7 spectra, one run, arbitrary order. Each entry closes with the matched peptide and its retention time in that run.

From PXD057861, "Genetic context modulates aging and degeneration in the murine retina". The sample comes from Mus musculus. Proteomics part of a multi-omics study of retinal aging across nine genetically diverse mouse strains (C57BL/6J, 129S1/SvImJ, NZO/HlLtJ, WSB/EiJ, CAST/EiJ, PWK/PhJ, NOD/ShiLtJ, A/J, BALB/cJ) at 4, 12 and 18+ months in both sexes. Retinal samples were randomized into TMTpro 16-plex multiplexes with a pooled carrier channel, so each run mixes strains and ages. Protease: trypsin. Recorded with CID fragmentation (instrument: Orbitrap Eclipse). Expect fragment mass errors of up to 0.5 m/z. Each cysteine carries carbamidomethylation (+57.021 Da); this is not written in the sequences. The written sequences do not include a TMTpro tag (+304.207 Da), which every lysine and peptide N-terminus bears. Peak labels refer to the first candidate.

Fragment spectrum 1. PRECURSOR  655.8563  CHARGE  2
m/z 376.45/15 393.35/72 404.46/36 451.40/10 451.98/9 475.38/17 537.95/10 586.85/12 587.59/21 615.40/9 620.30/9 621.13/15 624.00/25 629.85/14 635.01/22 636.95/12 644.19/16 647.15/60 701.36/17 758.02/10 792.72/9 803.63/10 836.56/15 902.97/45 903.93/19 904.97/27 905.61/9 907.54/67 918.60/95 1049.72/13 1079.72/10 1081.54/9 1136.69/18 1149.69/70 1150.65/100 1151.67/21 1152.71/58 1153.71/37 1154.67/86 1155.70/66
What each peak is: 393.35 (y3); 836.56 (y7); 907.54 (y8); 404.46 (b1); 475.38 (b2); 803.63 (b5); 918.60 (b6); 1049.72 (b7); 1136.69 (b8); 376.45 (a1); 647.15 (prec-18(2+))
Sequence: VASLQDMSR - very high, 99%
Elution time: 62.9 minutes

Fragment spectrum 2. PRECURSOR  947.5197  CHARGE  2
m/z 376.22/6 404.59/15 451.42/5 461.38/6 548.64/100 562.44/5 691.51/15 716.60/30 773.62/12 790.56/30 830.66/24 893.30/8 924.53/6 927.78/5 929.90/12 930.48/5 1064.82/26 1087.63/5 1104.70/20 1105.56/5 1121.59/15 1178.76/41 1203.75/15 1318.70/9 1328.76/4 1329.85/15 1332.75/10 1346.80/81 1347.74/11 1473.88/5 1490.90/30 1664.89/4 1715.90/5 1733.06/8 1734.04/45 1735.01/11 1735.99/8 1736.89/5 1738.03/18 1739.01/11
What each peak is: 451.42 (y1); 548.64 (y2); 716.60 (y4); 773.62 (y5); 830.66 (y6); 1104.70 (y8); 1203.75 (y9); 1332.75 (y10); 1490.90 (y12); 404.59 (b1); 461.38 (b2); 562.44 (b3); 691.51 (b4); 790.56 (b5); 1064.82 (b7); 1121.59 (b8); 1178.76 (b9); 1346.80 (b11); 927.78 (y7-17); 1087.63 (y8-17); 1473.88 (y12-17); 1328.76 (b11-18); 1329.85 (b11-17); 1105.56 (y8 iso1); 1347.74 (b11 iso1)
Sequence: VGTEVCNGGPAPK - very high, 99%
Elution time: 55.9 minutes

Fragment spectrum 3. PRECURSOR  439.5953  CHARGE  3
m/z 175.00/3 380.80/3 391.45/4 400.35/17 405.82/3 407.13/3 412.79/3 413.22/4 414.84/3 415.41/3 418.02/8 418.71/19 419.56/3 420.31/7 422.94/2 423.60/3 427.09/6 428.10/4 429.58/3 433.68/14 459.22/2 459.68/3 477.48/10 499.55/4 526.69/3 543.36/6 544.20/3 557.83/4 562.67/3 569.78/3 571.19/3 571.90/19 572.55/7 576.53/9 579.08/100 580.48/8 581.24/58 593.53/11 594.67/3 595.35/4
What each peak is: 400.35 (y3); 477.48 (b2); 576.53 (b3); 571.90 (b8(2+)); 433.68 (prec-18(3+))
Sequence: ATVNARPQR - high, 90%
Elution time: 24.8 minutes

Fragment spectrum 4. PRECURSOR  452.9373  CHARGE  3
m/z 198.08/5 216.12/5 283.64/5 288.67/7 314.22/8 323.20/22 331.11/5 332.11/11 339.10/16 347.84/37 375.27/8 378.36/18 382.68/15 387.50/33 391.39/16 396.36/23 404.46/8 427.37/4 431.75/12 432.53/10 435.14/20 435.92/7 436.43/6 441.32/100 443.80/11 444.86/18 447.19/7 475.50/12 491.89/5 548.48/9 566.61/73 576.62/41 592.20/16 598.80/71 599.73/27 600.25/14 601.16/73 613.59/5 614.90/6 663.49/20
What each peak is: 566.61 (y2); 347.84 (y3(2+)); 391.39 (y4(2+)); 404.46 (b1); 475.50 (b2); 576.62 (b3); 663.49 (b4); 396.36 (b5(2+)); 387.50 (b5-18(2+)); 548.48 (a3 or y2-18)
Sequence: VATSQDK - high, 95%
Elution time: 39.2 minutes

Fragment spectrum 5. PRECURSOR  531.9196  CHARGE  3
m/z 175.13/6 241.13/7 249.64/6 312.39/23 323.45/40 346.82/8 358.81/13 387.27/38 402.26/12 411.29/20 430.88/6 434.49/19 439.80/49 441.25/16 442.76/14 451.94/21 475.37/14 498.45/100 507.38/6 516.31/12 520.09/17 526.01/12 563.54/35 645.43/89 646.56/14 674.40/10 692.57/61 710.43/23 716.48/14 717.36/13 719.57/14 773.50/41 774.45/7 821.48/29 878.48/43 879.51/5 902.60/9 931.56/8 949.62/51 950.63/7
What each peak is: 175.13 (y1); 312.39 (y2); 441.25 (y3); 498.45 (y4); 249.64 (y4(2+)); 645.43 (y5); 323.45 (y5(2+)); 716.48 (y6); 358.81 (y6(2+)); 773.50 (y7); 387.27 (y7(2+)); 902.60 (y8); 451.94 (y8(2+)); 516.31 (y9(2+)); 434.49 (b1); 563.54 (b2); 692.57 (b3); 346.82 (b3(2+)); 821.48 (b4); 411.29 (b4(2+)); 878.48 (b5); 439.80 (b5(2+)); 949.62 (b6); 475.37 (b6(2+)); 710.43 (b10(2+)); 507.38 (y9-18(2+)); 674.40 (b3-18); 430.88 (b5-18(2+)); 931.56 (b6-18); 526.01 (prec-18(3+)); 646.56 (y5 iso1); 774.45 (y7 iso1); 879.51 (b5 iso1); 950.63 (b6 iso1)
Sequence: EEEEGAFGEHR - very high, 99%
Elution time: 34.7 minutes

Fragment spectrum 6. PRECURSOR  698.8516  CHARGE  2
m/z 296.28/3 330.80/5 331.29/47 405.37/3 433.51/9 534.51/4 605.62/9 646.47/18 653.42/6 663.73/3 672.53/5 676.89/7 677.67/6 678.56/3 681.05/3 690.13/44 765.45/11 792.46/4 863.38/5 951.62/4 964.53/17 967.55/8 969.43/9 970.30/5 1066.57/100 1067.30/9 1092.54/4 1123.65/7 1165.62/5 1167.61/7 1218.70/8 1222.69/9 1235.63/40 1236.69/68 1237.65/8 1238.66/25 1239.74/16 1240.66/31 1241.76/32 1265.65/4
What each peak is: 331.29 (y3); 792.46 (y6); 863.38 (y7); 964.53 (y8); 433.51 (b1); 534.51 (b2); 605.62 (b3); 765.45 (b4); 951.62 (b5); 1066.57 (b6); 1123.65 (b7); 1222.69 (b8); 405.37 (a1); 690.13 (prec-18(2+))
Sequence: QTACWDGVR - very high, 99%
Elution time: 50.7 minutes

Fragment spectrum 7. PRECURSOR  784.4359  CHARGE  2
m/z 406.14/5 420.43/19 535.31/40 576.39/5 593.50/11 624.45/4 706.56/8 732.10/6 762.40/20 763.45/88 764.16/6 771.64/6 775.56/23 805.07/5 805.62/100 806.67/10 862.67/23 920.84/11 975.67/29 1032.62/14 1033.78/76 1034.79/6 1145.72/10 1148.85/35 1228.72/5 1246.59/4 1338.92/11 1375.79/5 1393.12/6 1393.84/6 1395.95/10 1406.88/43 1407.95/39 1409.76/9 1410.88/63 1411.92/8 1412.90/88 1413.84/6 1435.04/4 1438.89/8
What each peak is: 593.50 (y5); 706.56 (y6); 805.62 (y7); 920.84 (y8); 1033.78 (y9); 1148.85 (y10); 420.43 (b1); 535.31 (b2); 763.45 (b4); 862.67 (b5); 975.67 (b6); 1032.62 (b7); 1145.72 (b8); 1246.59 (b9); 1393.84 (b10); 576.39 (y5-17); 1228.72 (b9-18); 1375.79 (b10-18); 775.56 (prec-18(2+)); 806.67 (y7 iso1); 1034.79 (y9 iso1)
Sequence: DDLDVIGLTFR - very high, 99%
Elution time: 114.3 minutes